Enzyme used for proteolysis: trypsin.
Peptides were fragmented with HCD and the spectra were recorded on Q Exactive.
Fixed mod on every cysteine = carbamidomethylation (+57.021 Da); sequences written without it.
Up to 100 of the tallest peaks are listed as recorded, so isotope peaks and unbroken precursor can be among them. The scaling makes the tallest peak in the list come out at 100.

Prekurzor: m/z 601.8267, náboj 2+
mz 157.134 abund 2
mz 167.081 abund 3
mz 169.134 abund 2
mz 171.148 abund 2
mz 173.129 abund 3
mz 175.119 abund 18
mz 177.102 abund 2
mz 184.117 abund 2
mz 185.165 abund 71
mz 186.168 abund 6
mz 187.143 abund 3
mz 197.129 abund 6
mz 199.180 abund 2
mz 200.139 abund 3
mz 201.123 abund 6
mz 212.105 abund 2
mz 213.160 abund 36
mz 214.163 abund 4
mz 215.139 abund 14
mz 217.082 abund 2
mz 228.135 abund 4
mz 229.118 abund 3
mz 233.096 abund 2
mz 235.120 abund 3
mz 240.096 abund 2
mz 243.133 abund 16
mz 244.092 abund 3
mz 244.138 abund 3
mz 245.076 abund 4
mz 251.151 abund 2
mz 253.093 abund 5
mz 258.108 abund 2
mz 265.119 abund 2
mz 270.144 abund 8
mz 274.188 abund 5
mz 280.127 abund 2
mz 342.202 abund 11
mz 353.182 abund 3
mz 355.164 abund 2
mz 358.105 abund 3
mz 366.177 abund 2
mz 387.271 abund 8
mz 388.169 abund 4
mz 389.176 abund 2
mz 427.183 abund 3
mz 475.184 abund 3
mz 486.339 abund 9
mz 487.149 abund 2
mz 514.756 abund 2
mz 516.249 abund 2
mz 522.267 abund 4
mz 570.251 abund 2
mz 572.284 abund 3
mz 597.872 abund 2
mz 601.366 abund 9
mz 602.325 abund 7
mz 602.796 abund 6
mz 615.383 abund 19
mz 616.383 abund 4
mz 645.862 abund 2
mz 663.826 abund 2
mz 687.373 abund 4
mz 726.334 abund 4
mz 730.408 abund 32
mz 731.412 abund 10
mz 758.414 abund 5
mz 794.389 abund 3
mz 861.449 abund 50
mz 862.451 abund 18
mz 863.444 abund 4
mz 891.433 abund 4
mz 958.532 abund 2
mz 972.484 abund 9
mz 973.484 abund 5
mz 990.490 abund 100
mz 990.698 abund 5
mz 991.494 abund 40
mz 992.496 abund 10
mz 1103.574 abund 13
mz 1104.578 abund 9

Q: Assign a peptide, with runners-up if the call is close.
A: VLEMDEVLVR
ID confidence: firm, 99%

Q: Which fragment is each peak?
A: y8 (990.490), a2 (185.165), y7 (861.449), y8 13C (991.494), b2 (213.160), y6 (730.408), y5 (615.383), y7 13C (862.451), y1 (175.119), internal-LE (243.133), internal-LE-CO (215.139), y9 (1103.574), b3 (342.202), y6 13C (731.412), y8 13C2 (992.496), y8-H2O (972.484), y9 13C (1104.578), y4 (486.339), y3 (387.271), internal-EV-CO (201.123), a2 13C (186.168), y2 (274.188), y8-H2O 13C (973.484), internal-DE (245.076), b2 13C (214.163), y5 13C (616.383), internal-EV (229.118), internal-MDEV (475.184), internal-LE 13C (244.138), internal-DE-CO (217.082)

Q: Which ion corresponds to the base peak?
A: m/z 990.490 is identified as y8, representing the last 8 residues (EMDEVLVR), charge 1+.